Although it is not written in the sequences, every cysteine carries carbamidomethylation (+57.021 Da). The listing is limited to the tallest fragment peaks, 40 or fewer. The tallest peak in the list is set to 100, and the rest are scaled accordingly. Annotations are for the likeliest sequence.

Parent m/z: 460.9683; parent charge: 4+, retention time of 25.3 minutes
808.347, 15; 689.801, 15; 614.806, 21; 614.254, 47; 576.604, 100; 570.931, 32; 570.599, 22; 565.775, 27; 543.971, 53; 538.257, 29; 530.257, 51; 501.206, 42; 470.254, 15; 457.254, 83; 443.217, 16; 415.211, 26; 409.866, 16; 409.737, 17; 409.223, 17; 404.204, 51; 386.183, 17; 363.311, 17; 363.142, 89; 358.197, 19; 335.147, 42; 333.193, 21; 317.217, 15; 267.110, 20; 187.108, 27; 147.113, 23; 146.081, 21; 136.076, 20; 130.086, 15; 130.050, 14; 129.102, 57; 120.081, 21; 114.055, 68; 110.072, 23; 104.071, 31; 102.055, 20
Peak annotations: immonium H at 110.072; b1 at 114.055; y1-18 at 129.102; y1-17 at 130.086; y1 at 147.113; y2 at 333.193; y10^3 at 409.866; y3 at 470.254; int DNRD at 501.206; y8^2 at 530.257; y13^3 at 538.257; y9^2 at 565.775; y14^3 at 576.604; b5 at 614.254
What it could be:
1. (ac)-ADNRDPASDQMKHWK - 0.99
Elemental formula: C77H117N25O26S
Precursor error: +6.4 ppm
Intensity explained: 42%
Cleavages seen: 8 of 14
Protein match: Catalase (CAT, P00432)
Observed mass: 1839.844 Da

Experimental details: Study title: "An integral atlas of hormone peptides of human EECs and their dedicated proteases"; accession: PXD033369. Derived from Homo sapiens. Human ileum-derived organoids with doxycycline-inducible NEUROG3 were differentiated into enteroendocrine cells to study prohormone processing. CRISPR-Cas9 knockouts of hormone-processing proteases (PCSK1, PCSK2, PCSK1/PCSK2, CPE, CPB1 and others) were compared with parental and wild-type sibling clones by peptidomics of intracellular lysates and stimulated secretomes, in technical triplicates. Sample details: genotype: wild type. The peptides under study were measured in the absence of a protease digestion step. For these measurements the instrument was Orbitrap Exploris 480.